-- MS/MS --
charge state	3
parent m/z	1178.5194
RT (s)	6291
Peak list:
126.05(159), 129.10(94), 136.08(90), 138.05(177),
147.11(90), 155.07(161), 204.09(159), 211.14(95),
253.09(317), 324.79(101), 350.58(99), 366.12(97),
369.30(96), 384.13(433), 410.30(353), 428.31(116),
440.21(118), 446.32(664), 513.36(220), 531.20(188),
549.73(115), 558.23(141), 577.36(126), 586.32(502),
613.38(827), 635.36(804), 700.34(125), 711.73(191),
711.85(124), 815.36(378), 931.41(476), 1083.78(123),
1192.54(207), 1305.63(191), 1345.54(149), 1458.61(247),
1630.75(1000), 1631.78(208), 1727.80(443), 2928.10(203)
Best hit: DHMFPPSSDTMVLMC[Carbamidomethyl]GPPPMINFAC[Carbamidomethyl]NPNLDK
Est. probability: 0.90
Modifications: carbamidomethylation on C15 and carbamidomethylation on C25
Calculated mass: 3532.5416 Da
Error: -1.5 ppm
Explained intensity: 46%
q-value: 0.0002
Taxon: Apis mellifera
Assigned peaks: 1630.75 is y(14) | 586.32 is y(5) | 931.41 is y(8) | 1727.80 is y(15) | 384.13 is b(3) | 253.09 is b(2) | 1458.61 is b(13) | 1192.54 is y(10) | 1305.63 is y(11) | 531.20 is b(4) | 1345.54 is b(12) | 558.23 is b(10)^2+ | 700.34 is int(PPMINF) | 440.21 is int(PNLD) | 366.12 is b(3)-18 | 129.10 is y(1)-18 | 147.11 is y(1)

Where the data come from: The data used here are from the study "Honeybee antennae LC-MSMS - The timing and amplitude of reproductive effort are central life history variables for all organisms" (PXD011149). Biological source: Apis mellifera. Peptides were produced with trypsin as the protease. What were the spectra measured on? Q Exactive.